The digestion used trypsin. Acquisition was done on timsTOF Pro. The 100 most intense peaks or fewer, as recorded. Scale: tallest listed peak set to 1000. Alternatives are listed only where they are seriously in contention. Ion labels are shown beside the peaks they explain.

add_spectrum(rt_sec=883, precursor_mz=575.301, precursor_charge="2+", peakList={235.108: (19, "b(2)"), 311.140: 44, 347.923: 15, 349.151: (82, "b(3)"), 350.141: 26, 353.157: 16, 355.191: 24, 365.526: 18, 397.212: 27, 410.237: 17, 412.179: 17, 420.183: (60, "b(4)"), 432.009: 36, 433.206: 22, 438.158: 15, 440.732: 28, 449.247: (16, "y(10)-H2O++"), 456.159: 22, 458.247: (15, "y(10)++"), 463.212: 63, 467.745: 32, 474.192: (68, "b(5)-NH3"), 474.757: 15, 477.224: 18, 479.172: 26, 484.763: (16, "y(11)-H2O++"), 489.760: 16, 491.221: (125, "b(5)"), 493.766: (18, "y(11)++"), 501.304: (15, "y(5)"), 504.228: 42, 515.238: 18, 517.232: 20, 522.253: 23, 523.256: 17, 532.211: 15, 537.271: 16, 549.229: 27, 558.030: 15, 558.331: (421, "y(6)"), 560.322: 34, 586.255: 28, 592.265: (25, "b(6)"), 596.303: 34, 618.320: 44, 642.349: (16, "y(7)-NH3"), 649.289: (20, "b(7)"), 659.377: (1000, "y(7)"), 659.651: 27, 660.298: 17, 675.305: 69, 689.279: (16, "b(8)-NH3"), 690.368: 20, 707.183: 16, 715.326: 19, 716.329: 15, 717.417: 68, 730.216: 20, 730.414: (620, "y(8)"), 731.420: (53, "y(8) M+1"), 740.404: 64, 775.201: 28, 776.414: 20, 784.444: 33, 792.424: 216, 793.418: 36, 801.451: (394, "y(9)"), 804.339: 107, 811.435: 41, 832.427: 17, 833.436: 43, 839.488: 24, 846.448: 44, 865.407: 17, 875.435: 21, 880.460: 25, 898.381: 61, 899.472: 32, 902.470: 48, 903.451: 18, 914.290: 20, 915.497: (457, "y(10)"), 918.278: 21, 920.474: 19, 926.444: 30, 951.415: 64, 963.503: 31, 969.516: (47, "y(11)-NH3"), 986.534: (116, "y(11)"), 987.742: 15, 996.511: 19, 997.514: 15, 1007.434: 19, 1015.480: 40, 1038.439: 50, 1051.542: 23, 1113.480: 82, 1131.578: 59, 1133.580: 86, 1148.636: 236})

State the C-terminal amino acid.
R (arginine).

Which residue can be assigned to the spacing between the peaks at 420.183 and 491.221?
The gap is 71.038, which matches alanine (A), residue mass 71.037.

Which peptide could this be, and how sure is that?
  YANAATGGLVGR - 0.99

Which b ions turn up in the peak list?
b2, b3, b4, b5, b6 and b7.

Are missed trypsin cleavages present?
None.

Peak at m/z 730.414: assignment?
What appears at m/z 730.414 is y(8), namely the last 8 residues (ATGGLVGR), charge 1+.

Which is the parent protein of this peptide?
UDENN domain-containing protein (PDIGIT_LOCUS711, A0A9W4U3H6), residues 924 to 935.